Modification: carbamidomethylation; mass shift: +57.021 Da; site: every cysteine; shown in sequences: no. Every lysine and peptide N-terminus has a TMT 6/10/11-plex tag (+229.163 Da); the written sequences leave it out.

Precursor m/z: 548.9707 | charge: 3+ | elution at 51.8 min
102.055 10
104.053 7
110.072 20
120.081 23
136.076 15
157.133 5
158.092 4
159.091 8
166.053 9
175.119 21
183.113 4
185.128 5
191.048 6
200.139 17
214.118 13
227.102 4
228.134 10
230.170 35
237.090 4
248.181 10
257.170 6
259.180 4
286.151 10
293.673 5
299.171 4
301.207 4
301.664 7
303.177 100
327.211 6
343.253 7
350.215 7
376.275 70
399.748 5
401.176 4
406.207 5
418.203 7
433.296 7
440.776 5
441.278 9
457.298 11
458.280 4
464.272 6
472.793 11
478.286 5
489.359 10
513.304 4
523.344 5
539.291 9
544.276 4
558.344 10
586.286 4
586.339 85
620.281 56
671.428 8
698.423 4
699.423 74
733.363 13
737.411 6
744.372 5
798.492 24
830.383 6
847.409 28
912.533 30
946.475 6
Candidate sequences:
1) INELVNLAMDQR [0.99]
Calculated mass: 1643.8868 Da
Share of listed intensity explained: 66%
Bonds covered: 10 of 11
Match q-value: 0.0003
Protein match: Ferritin (DQK91_21465, A0A6P1ZDQ8)
Location: 101-112
Stretches of unproven order: A8-M9
Peak labels: y(1) 175.119, y(2) 303.177, y(3) 418.203, y(5) 620.281, y(6) 733.363, y(7) 847.409, y(8) 946.475, b(1) 343.253, b(2) 457.298, b(3) 586.339, b(4) 699.423, b(5) 798.492, b(6) 912.533, y(1)-17 158.092, y(2)-17 286.151, y(3)-17 401.176, y(7)-17 830.383, y(10)-17^2+ 586.286, a(3) 558.344, a(4) 671.428, internal-LA-28 157.133, internal-LA 185.128, internal-NL-28 200.139, internal-VN 214.118, internal-NL 228.134, internal-NLA 299.171, immonium E 102.055, immonium M 104.053, cleaved tag 230.170

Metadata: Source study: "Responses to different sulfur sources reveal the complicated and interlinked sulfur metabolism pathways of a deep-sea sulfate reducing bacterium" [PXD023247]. The analysed material came from Oceanidesulfovibrio marinus. The sample: run type: fraction series; strain: CS1; material: cells. Digest: trypsin. The fragmentation method was HCD, and the measurements were made on Q Exactive Plus.